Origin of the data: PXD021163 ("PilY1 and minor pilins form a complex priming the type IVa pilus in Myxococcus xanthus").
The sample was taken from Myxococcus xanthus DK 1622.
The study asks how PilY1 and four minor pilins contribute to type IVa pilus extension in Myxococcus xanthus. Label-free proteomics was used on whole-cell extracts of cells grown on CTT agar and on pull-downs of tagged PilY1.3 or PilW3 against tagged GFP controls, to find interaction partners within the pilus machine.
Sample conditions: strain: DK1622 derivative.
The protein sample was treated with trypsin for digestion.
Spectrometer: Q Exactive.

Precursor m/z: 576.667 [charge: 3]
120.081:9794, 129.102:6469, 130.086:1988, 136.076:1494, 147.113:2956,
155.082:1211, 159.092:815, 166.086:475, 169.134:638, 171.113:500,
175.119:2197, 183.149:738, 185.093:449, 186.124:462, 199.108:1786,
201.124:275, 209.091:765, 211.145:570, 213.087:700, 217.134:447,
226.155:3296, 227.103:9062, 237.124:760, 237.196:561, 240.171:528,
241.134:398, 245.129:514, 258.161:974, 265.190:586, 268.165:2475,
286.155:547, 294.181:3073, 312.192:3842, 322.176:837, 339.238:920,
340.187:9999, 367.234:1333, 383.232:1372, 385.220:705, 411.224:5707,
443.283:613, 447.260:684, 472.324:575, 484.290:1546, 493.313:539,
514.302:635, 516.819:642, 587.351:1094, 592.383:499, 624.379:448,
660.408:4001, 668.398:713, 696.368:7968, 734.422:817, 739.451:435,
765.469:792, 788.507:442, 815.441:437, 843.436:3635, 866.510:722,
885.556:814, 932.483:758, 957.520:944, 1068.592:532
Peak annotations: 147.113 y1 +K | 294.181 y2 +F | 660.408 y6 | 788.507 y7 +K | 885.556 y8 +P | 443.283 y8^2 | 516.819 y9^2 +F | 385.220 b3 +LRD | 484.290 b4 +V | 696.368 b6 +PD | 843.436 b7 +F | 1068.592 b9 +PK | 129.102 y1-H2O | 130.086 y1-NH3 | 815.441 a7 | 268.165 int PGI | 367.234 int PGIV | 493.313 int PKPGI | 514.302 int PGIVF | 592.383 int PKPGIV | 120.081 immonium F
Sequence: LRDVPDFPKPGIVFK (very high)
PTMs: none
Chemical formula: C83H130N20O20
Protein match: Adenine phosphoribosyltransferase (apt, Q1D1H1)
Protein positions: 21-35
Taxon: Myxococcus xanthus
Observed mass: 1726.979 Da